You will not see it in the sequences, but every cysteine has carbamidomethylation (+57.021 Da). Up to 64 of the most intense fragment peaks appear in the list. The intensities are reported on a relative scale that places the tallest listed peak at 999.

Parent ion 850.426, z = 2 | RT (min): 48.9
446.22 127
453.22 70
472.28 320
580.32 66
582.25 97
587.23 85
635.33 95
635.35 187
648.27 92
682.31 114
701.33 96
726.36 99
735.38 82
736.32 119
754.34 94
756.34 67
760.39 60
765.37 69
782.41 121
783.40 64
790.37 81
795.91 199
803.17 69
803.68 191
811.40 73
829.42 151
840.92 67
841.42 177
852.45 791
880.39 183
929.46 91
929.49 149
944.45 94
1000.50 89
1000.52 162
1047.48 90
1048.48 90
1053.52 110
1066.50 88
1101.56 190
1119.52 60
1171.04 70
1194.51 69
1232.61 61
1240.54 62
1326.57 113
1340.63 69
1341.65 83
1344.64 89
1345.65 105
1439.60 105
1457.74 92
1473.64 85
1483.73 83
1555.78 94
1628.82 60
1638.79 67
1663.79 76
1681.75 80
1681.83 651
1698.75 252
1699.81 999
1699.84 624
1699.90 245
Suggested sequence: QNLNETAFFYPDLK (confident)
Molecular formula: C79H114N18O24; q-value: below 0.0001
What each peak is: 472.28 is y4; 582.25 is b5-NH3; 635.35 is y5; 682.31 is b6-H2O; 754.34 is b7-NH3; 765.37 is y6-NH3; 782.41 is y6; 841.42 is precursor-H2O^2; 929.49 is y7; 1000.52 is y8; 1047.48 is b9-H2O; 1048.48 is b9-NH3; 1101.56 is y9; 1344.64 is y11; 1345.65 is y11 M+1; 1457.74 is y12; 1699.84 is precursor

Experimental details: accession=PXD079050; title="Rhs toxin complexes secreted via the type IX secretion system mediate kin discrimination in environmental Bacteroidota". Sample species: Chryseobacterium nematophagum. Experimental condition: material: culture supernatant (secreted proteins); time: overnight culture; extract: TCA precipitation. Proteins were subjected to digestion with trypsin. The experiment used timsTOF HT as its mass spectrometer.